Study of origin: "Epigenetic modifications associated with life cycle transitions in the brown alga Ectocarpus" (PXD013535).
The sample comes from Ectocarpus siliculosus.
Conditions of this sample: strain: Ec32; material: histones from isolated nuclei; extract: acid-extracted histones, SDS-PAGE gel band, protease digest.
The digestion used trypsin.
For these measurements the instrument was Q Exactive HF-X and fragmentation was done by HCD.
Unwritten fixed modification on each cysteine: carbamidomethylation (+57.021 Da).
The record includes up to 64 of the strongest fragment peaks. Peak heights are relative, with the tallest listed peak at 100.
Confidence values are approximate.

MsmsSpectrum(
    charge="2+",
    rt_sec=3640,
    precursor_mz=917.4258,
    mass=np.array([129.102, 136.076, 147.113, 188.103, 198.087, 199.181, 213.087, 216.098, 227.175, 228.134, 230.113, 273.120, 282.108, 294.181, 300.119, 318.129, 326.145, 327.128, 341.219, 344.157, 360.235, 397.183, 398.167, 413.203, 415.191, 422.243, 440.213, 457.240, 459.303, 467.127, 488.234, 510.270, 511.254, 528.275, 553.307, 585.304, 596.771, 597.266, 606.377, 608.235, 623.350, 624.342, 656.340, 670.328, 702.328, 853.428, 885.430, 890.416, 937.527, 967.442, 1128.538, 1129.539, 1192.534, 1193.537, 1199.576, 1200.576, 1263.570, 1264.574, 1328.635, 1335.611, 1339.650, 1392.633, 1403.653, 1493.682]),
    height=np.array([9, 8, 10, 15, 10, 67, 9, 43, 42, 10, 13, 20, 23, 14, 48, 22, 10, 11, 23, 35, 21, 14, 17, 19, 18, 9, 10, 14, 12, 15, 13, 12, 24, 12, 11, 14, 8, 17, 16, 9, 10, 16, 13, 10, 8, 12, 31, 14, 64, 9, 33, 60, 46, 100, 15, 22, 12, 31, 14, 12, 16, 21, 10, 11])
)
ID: [+42.0106]-STSIGM[+15.9949]M[+15.9949]DPAYFVGRK
Estimated probability: 99%
PTMs: acetylation on the N-terminus, oxidation on M6 and oxidation on M7; Chemical formula: C79H124N20O26S2; Explained intensity: 29%; Cleavages seen: 9 of 15; Source protein: Microtubule-associated protein EB1 (Esi_0107_0056, D7FHD5); Protein positions: 2-17; Protein's organism: Ectocarpus siliculosus; Precursor neutral mass: 1832.837 Da
Fragment assignments:
129.10 → y1-H2O
136.08 → immonium Y
147.11 → y1
213.09 → b2-H2O
300.12 → b3-H2O
318.13 → b3
360.24 → y3
413.20 → b4-H2O
459.30 → y4
467.13 → int. GM[+15.9949]M[+15.9949]D
488.23 → b5
606.38 → y5
670.33 → y12-CH4SO²⁺
702.33 → y12²⁺
885.43 → prec-CH4SO²⁺
937.53 → y8
1199.58 → y10
1200.58 → y10 isotope
1339.65 → y12-CH4SO
1403.65 → y12
Looks chimeric with: LINTGAAPEYM[+15.9949]AYQFK (2+), giving b2 227.18, y2 294.18, b3 341.22, y3 422.24, y4 585.30, y5 656.34, y9 1192.53, y10 1263.57